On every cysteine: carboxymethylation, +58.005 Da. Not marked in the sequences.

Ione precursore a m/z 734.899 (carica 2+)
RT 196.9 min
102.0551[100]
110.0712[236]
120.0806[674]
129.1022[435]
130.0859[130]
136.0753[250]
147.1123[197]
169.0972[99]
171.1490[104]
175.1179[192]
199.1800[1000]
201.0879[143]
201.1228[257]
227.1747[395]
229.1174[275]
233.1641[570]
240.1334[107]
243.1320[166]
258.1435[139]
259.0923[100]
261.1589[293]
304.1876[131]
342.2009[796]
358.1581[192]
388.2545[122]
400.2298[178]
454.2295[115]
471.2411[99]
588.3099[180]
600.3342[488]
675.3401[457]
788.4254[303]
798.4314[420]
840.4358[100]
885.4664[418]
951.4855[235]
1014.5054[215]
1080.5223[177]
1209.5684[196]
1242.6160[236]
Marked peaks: 147.11 y1+; 388.25 y3+; 600.33 y5+; 798.43 y7+; 885.47 y8+; 1014.51 y9+; 1242.62 y11+; 227.17 b2+; 342.20 b3+; 129.10 y1-H2O+; 130.09 y1-NH3+; 258.14 y2-NH3+; 199.18 a2+; 201.12 internal ID-CO; 229.12 internal ID; 243.13 internal LE; 358.16 internal DLE; 454.23 internal PDLQ; 471.24 internal IDLE; 102.06 immonium E
Best hit: LIDLESPTPDLQK
Probability: 99%
Formula: C65H109N15O23
Monoisotopic mass: 1467.7821 Da
Share of listed intensity explained: 57%
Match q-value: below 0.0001
Protein: Signal induced proliferation associated 1 like 1 (SIPA1L1, F7IQG7)
Protein positions: 1544-1556
Precursor neutral mass: 1467.783 Da
Order taken from the database: P7-T8, P9-D10, L11-Q12
Likely co-fragmented peptide: FLEEYLSSTPQR, 2+, precursor 735.37. Ions: 175.12 y1+; 261.16 b2+; 400.23 y3+; 588.31 y5+; 675.34 y6+; 788.43 y7+; 951.49 y8+; 1080.52 y9+; 1209.57 y10+

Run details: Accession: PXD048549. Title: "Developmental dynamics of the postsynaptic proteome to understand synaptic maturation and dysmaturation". The study covers Callithrix jacchus and Mus musculus. Recorded for this sample: health: normal; time: adult; extract: postsynaptic density fraction. For digestion, trypsin was used. Instrument: Q Exactive HF-X (fragmentation by HCD).